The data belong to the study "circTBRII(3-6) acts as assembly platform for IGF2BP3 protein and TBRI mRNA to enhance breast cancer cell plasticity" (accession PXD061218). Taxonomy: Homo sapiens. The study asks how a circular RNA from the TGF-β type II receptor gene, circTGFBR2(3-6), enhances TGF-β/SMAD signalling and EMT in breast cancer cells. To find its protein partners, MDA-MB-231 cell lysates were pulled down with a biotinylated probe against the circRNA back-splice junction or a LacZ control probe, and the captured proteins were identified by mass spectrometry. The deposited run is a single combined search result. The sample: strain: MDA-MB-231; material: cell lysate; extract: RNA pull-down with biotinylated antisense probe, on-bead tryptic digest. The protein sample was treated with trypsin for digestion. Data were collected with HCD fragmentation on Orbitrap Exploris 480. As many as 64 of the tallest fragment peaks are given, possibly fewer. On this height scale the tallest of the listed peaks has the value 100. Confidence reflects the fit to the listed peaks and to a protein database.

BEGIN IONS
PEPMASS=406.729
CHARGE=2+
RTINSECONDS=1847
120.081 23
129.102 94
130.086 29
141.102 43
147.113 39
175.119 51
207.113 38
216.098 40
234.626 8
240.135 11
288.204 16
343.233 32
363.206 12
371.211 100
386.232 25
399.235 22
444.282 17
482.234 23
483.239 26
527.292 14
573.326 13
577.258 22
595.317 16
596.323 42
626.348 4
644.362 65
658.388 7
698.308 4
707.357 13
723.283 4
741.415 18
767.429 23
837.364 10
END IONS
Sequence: APAETPVK
Confidence in the match: 99%
Modified residues: none | Formula: C36H61N9O12 | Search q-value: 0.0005 | Protein: RNA-binding protein 45 (RBM45, Q8IUH3) | Protein positions: 384-391 | Protein's organism: Homo sapiens | Order not fixed by the main ion series: P6-V7
Marked peaks:
y1: 147.11
y3: 343.23
y4: 444.28
y5: 573.33
y6: 644.36
y7: 741.42
y7^2: 371.21
b3: 240.14
y1-H2O: 129.10
y1-NH3: 130.09
y6-H2O: 626.35
a2: 141.10